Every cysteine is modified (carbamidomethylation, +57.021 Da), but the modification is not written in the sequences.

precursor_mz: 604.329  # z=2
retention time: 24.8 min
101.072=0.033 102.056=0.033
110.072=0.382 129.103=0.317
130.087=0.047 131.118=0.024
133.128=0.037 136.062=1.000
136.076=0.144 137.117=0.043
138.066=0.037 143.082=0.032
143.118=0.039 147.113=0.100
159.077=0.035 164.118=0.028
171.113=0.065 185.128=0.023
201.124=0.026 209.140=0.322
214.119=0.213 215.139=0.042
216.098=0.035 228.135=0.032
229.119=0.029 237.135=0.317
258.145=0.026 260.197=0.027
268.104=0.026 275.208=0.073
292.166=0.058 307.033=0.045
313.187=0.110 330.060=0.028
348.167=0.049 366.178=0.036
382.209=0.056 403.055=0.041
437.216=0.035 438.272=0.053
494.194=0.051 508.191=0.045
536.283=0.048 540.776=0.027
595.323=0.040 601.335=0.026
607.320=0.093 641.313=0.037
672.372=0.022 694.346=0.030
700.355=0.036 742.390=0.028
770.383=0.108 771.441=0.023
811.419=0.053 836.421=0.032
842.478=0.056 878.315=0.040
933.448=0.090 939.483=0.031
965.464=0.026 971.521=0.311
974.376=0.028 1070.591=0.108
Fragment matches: 147.113 -> y1, 275.208 -> y2, 438.272 -> y3, 601.335 -> y4, 672.372 -> y5, 771.441 -> y6, 842.478 -> y7, 971.521 -> y8, 1070.591 -> y9, 237.135 -> b2, 366.178 -> b3, 437.216 -> b4, 536.283 -> b5, 607.320 -> b6, 770.383 -> b7, 933.448 -> b8, 129.103 -> y1-H2O, 130.087 -> y1-NH3, 348.167 -> b3-H2O, 209.140 -> a2, 742.390 -> a7, 595.323 -> prec-H2O++, 143.118 -> AV-CO internal, 171.113 -> AV internal, 201.124 -> VE-CO internal, 229.119 -> VE internal, 292.166 -> YK internal, 102.056 -> immonium E, 110.072 -> immonium H, 136.076 -> immonium Y
Peptide call: HVEAVAYYKK (0.99)
Mods: none
Theoretical neutral mass: 1206.6397 Da
Matched intensity: 56%
Cleavages seen: 9 of 9
From protein: Small glutamine-rich tetratricopeptide repeat-containing protein alpha (SGTA, O43765)
Organism: Homo sapiens
Measured neutral mass: 1206.643 Da

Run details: Species of origin: Homo sapiens. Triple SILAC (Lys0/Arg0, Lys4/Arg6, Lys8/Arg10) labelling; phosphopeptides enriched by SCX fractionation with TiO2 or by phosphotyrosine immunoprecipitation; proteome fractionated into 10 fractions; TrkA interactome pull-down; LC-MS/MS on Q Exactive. The sample: strain: SH-SY5Y; material: cells; genotype: tetracycline-inducible TrkA expression, induced; treatment: NGF, unstimulated control (SILAC mix); method: Q Exactive, triple SILAC labelling; silac time points: 0, 10, 45 min. Digest: trypsin. The peptide ions were fragmented by HCD.